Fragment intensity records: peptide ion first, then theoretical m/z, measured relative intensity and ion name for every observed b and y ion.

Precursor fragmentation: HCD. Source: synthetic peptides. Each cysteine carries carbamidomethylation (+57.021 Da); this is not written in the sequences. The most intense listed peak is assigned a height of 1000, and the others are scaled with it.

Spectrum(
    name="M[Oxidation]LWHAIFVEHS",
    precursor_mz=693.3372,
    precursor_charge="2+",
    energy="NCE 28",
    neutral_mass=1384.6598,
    peak_mz=[106.050, 243.109, 261.127, 372.151, 447.206, 458.231, 470.238, 471.220, 507.765, 563.277, 572.286, 584.265, 618.288, 619.819, 640.816, 655.302, 731.372, 768.386, 802.409, 915.455, 939.468, 1014.523, 1125.548, 1143.566],
    ab=[10, 1000, 280, 350, 520, 40, 270, 180, 30, 560, 50, 250, 320, 90, 710, 350, 280, 380, 530, 310, 650, 400, 280, 880],
    ion=["y1", "y2", "b2", "y3", "b3", "b7++", "y8++", "y4", "b8++", "y9++", "b9++", "b4", "y5", "y10++", "b10++", "b5", "y6", "b6", "y7", "b7", "y8", "b8", "y9", "b9"]
)

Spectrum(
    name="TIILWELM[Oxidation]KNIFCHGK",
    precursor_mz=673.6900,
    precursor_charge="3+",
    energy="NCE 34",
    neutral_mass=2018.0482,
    peak_mz=[147.113, 204.134, 215.139, 328.223, 341.193, 501.224, 575.778, 632.320, 648.292, 761.376, 789.881, 846.423, 875.419, 902.966, 1003.514, 1263.634, 1392.676],
    ab=[250, 180, 1000, 210, 200, 170, 70, 110, 250, 100, 230, 120, 210, 140, 80, 100, 50],
    ion=["y1", "y2", "b2", "b3", "y3", "y4", "y9++", "y10++", "y5", "y6", "y12++", "y13++", "y7", "y14++", "y8", "y10", "y11"]
)

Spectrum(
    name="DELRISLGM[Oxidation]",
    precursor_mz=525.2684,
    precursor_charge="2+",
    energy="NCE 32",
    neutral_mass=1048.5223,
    peak_mz=[166.053, 223.075, 245.077, 336.159, 357.693, 423.191, 514.262, 536.275, 627.346, 692.376, 714.378, 805.460, 827.462, 884.484],
    ab=[810, 1000, 210, 120, 20, 50, 280, 20, 110, 140, 400, 270, 660, 690],
    ion=["y1", "y2", "b2", "y3", "b6++", "y4", "b4", "y5", "b5", "y6", "b6", "y7", "b7", "b8"]
)